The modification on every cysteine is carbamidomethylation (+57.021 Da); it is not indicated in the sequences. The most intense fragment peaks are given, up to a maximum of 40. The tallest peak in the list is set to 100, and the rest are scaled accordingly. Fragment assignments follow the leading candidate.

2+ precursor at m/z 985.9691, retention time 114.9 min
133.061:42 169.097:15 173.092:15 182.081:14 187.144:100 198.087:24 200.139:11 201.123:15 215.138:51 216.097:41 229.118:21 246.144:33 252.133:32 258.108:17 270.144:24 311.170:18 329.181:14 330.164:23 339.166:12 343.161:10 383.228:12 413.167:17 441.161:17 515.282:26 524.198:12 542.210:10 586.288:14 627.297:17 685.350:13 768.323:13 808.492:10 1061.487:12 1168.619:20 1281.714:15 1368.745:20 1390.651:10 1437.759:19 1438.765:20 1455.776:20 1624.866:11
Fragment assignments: 182.081: y1, 201.123: b2, 329.181: b3, 586.288: b5, 685.350: b6, 1061.487: b9, 1390.651: b12, 311.170: b3-H2O
Possible sequences: {"LSQEQVDNFTLDINTAY": "good, 90%"}
Calculated monoisotopic mass: 1969.9269 Da
Precursor error: -1.7 ppm
Share of listed intensity explained: 13%
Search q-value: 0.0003
Source protein: MICOS complex subunit MIC60 (IMMT, Q16891)
Peptide ends: one end was not made by the enzyme

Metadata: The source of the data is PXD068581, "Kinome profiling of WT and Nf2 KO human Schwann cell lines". Derived from Homo sapiens. Conditions of this sample: strain: hTERT ipn02.3 2lambda Schwann cell line; material: cultured Schwann cells; genotype: NF2 knockout; clone: NF2 knockout clone 3; medium: DMEM with 10% fetal bovine serum; extract: multiplexed kinase inhibitor bead (MIB) enrichment. Protein digestion was performed with trypsin. Tandem mass spectra were obtained on Q Exactive HF by means of HCD fragmentation.